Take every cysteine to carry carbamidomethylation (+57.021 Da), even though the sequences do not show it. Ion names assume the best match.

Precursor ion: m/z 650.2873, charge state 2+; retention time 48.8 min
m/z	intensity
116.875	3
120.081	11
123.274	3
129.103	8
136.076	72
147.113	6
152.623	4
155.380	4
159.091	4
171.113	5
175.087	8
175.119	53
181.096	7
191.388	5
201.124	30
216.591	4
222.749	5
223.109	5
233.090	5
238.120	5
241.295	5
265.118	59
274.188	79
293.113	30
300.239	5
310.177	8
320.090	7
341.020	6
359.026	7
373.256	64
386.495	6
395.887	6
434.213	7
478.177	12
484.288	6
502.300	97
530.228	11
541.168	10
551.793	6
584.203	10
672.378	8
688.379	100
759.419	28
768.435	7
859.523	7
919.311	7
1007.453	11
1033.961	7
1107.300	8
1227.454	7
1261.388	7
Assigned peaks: 175.119 y1 +R | 274.188 y2 +V | 373.256 y3 +V | 502.300 y4 +E | 688.379 y5 +W | 759.419 y6 +A | 541.168 b4 | 484.288 y4-H2O | 136.076 imm Y | 159.091 imm W
Best match: (carb)-YSSCAWEVVR
Assignment confidence: 90%
Close rivals: none in contention
Modifications: carbamylation on the N-terminus
Molecular formula: C56H82N16O18S
Error: -8.7 ppm
Backbone bonds with an ion: 6 of 9
Taxon: Homo sapiens
Observed mass: 1298.560 Da
Order not shown by the fragments: Y1-C4

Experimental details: Biological source: Homo sapiens. Proteins were subjected to digestion with trypsin. Spectra were acquired by HCD fragmentation.